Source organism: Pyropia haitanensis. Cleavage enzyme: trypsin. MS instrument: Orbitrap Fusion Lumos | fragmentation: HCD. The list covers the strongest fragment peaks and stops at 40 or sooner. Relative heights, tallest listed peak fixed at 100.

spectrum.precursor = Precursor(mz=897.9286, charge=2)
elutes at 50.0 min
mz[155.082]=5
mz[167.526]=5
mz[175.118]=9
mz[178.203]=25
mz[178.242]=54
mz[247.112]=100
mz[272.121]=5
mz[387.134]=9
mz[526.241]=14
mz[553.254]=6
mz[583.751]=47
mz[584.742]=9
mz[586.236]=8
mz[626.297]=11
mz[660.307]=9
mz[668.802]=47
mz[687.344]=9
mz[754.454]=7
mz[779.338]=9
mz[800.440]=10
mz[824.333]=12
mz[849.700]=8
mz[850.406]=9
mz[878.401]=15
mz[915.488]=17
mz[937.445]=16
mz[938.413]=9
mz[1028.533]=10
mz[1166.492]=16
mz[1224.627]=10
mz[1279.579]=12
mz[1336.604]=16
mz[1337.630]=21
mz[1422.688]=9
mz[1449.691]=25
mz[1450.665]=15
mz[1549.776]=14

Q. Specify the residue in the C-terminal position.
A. Methionine (M).

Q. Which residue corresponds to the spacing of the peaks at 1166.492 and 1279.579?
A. For a gap of 113.087, the match is leucine or isoleucine (L/I), with residue mass 113.084.

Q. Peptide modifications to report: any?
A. None to report.

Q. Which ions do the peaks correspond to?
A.
- y2, 247.11
- b5, 586.24
- b7, 824.33
- b9^2, 526.24
- b10, 1166.49
- b10^2, 583.75
- b11, 1279.58
- b12, 1336.60
- b12^2, 668.80
- b13, 1449.69

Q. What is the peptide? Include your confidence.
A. DDFAHTHINDIGLVPM
Certainty: firm

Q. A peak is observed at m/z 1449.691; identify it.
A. The signal at m/z 1449.691 is annotated b13: the first 13 residues (DDFAHTHINDIGL), charge 1+.

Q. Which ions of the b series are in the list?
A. b5, b7, b9, b10, b11, b12 and b13.

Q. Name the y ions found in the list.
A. y2.

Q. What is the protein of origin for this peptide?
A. Ferredoxin--nitrite reductase, chloroplastic (NiR, A0AAT9H848, Pyropia yezoensis), residues 273 to 288.